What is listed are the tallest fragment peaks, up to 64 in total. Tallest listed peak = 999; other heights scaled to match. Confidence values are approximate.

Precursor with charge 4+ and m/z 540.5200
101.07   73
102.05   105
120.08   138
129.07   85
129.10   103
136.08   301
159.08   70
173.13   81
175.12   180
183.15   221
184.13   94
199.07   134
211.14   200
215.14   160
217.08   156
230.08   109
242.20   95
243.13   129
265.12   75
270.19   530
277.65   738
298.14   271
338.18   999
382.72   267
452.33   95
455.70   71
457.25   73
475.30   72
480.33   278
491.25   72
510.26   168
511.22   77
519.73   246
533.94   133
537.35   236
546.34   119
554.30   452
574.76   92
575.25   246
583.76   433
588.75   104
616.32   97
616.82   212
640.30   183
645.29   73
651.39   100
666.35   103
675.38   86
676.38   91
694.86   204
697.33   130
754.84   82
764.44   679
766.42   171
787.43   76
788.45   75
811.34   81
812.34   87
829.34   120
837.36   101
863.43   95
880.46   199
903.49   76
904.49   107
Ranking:
1. RIPLGNDNIQQEGDRDYR (prob. 99%)
PTMs: none; Chemical formula: C89H143N31O32; Error: -0.3 ppm; Intensity explained: 51%; Bond coverage: 12 of 17; Taxon: Homo sapiens; Order not fixed by the main ion series: R1-I2, E12-D16
Explained peaks: 101.07 [imm(Q)]; 102.05 [imm(E)]; 136.08 [imm(Y)]; 175.12 [y(1)]; 183.15 [int IP-CO]; 184.13 [b(3)++]; 211.14 [int IP]; 230.08 [int ND]; 242.20 [a(2)]; 270.19 [b(2)]; 338.18 [y(2)]; 452.33 [a(4)]; 455.70 [y(7)++]; 480.33 [b(4)]; 511.22 [y(8)-NH3++]; 519.73 [y(8)++]; 537.35 [b(5)]; 574.76 [y(9)-H2O++]; 575.25 [y(9)-NH3++]; 583.76 [y(9)++]; 616.82 [b(11)-NH3++]; 640.30 [y(10)++]; 651.39 [b(6)]; 697.33 [y(11)++]; 754.84 [y(12)++]; 766.42 [b(7)]; 863.43 [b(8)-NH3]; 880.46 [b(8)]

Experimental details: Source organism: Homo sapiens. Recorded for this sample: material: colorectal tissue, microdissected cells (FFPE); clinical group: cancer. Protease: trypsin. The spectra were recorded with HCD fragmentation.